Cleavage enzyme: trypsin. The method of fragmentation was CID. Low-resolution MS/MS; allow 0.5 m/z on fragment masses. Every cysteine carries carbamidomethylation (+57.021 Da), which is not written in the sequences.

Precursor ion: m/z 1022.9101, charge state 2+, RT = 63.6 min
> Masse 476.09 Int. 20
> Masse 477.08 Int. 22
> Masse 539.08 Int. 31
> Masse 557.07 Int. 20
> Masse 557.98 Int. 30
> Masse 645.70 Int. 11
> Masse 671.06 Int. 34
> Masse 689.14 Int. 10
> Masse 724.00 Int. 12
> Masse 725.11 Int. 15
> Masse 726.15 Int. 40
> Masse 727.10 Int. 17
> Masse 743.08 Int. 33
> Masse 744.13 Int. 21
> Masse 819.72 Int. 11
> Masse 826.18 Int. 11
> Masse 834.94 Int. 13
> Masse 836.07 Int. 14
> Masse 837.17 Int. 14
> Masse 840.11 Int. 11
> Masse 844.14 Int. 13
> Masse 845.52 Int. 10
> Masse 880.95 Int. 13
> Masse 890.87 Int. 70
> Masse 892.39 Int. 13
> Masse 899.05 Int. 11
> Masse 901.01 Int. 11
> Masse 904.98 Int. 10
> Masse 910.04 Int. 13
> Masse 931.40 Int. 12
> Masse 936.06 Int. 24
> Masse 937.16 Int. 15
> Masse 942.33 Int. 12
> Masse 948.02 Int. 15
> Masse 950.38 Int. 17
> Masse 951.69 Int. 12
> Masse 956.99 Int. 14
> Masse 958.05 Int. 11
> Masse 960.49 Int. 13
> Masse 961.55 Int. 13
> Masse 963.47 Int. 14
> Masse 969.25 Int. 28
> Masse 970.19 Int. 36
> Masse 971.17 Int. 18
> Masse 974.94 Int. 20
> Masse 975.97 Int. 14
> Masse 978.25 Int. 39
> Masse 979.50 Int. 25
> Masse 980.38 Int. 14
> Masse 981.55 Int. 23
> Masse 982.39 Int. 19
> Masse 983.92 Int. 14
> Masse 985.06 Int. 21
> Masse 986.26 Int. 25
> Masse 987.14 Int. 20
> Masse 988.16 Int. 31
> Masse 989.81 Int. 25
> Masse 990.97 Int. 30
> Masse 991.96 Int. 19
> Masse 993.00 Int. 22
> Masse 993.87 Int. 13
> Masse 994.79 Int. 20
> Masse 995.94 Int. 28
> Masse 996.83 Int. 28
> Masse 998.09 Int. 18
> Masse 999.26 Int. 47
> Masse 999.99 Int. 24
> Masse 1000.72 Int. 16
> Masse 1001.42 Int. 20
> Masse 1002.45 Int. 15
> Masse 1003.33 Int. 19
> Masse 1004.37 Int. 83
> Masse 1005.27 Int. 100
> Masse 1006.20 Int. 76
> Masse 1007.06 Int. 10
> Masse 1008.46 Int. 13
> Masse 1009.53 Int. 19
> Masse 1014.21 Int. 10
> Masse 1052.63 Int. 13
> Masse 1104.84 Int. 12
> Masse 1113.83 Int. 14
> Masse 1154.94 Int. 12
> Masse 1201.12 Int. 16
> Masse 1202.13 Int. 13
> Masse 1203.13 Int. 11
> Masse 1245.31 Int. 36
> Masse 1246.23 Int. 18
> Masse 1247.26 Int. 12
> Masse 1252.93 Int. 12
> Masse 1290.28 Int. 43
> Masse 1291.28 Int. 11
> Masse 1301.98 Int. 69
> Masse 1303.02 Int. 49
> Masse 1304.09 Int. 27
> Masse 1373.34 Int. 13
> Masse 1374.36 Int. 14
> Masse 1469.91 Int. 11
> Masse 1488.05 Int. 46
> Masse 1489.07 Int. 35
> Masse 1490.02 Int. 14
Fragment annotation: 539.08 b5-H2O, 557.07 b5, 724.00 y6, 725.11 b6-H2O, 726.15 b6-NH3, 727.10 b6-NH3 iso1, 743.08 b6, 744.13 b6 iso1, 826.18 b7-H2O, 834.94 y7-NH3, 844.14 b7, 999.26 y8, 1201.12 y10, 1202.13 y10 iso1, 1301.98 y11, 1303.02 y11 iso1, 1488.05 y12, 1489.07 y12 iso1
Assignment: DNLTLWTSDM[Oxidation]QDQM[Oxidation]DEA [fairly high, 90%]
Mods: oxidation on M10 and oxidation on M14
Monoisotopic mass: 2043.8038 Da
Matched intensity: 22%
Bonds covered: 5 of 16
Order taken from the database: D1-L5, S8-D9, M10-Q11, D12-A17